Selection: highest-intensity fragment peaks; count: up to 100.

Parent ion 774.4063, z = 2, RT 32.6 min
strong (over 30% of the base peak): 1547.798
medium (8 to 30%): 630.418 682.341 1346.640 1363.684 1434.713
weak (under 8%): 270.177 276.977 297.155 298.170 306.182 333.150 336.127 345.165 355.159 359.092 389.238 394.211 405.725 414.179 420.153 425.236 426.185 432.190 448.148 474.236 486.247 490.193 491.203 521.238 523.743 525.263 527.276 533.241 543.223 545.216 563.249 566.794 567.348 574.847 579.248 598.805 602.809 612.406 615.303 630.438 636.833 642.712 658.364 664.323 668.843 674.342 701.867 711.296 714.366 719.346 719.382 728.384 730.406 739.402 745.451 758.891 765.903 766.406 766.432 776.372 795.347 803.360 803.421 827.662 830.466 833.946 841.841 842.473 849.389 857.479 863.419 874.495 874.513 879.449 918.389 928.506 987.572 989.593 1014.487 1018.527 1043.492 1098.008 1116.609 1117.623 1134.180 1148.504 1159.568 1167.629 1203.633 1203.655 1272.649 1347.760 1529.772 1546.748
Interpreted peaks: y3 +IEK at 389.238, y5 +KI at 630.418, y6 +D at 745.451, y7 +E at 874.495, y8 +I at 987.572, y9 +Q[Deamidated] at 1116.609, y10 +S at 1203.655, y11 +C[Carbamidomethyl] at 1363.684, y11²⁺ at 682.341, y12 +A at 1434.713, b3 +LAC[Carbamidomethyl] at 345.165, b4 +S at 432.190, b7 +Q[Deamidated]IE at 803.360, b8 +D at 918.389, b9²⁺ +K at 523.743, b10 +I at 1159.568, b11 +I at 1272.649, b11²⁺ at 636.833, y5-H2O at 612.406, y11-NH3 at 1346.640, b4-H2O at 414.179, b5-H2O at 543.223, prec-NH3²⁺ at 765.903, prec at 1547.798, internal AC[Carbamidomethyl]SQ[Deamidated] at 448.148, internal C[Carbamidomethyl]SQ[Deamidated]I at 490.193, prec-NH3²⁺ iso1 at 766.406
Proposed sequence: LAC[Carbamidomethyl]SQ[Deamidated]IEDKIIEK (99%)
Molecular formula: C66H114N16O24S | Monoisotopic mass: 1546.7913 Da | Bond coverage: 11 of 12 | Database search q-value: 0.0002 | Protein match: Acetyl-coenzyme A carboxylase carboxyl transferase subunit alpha (accA, A0A3M7L618) | Position in protein: 33-45 | Taxon: Chryseobacterium nematophagum | Observed mass: 1546.798 Da | Order taken from the database: E12-K13

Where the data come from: The sample was obtained from Chryseobacterium nematophagum. Conditions of this sample: material: culture supernatant (secreted proteins); time: overnight culture; extract: TCA precipitation. Digestion: trypsin. The data come from timsTOF HT.